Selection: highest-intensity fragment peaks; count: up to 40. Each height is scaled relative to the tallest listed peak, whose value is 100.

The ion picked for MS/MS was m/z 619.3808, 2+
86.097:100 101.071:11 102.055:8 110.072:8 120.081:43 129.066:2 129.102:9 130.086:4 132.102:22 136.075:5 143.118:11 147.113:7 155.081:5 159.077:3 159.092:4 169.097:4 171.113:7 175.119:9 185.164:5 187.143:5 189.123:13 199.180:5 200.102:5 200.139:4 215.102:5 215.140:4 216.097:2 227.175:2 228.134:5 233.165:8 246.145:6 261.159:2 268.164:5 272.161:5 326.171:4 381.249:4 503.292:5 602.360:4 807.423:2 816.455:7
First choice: GPLLVQGLTLGGL - 0.99
Elemental formula: C57H100N14O16; Protein: Profilin (PFN1, A0A674GL26); Protein's organism: Taeniopygia guttata; Order not fixed by the main ion series: G1-P2, V5-L10
Peaks accounted for:
* 86.097 = Imm-L/I
* 101.071 = Imm-Q
* 132.102 = y1
* 155.081 = b2
* 171.113 = y2-H2O
* 187.143 = LT-CO internal
* 189.123 = y2
* 199.180 = LL-CO internal
* 215.140 = LT internal
* 227.175 = LL internal
* 228.134 = y3-H2O
* 246.145 = y3
* 268.164 = b3
* 272.161 = GLT internal
* 381.249 = b4

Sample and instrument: Species of origin: Taeniopygia guttata. Conditions of this sample: run type: fraction series; extract: RIPA buffer protein extract, SDS-PAGE in-gel tryptic digest. Enzyme used for proteolysis: trypsin. Fragmentation was carried out by HCD, with Q Exactive as the instrument.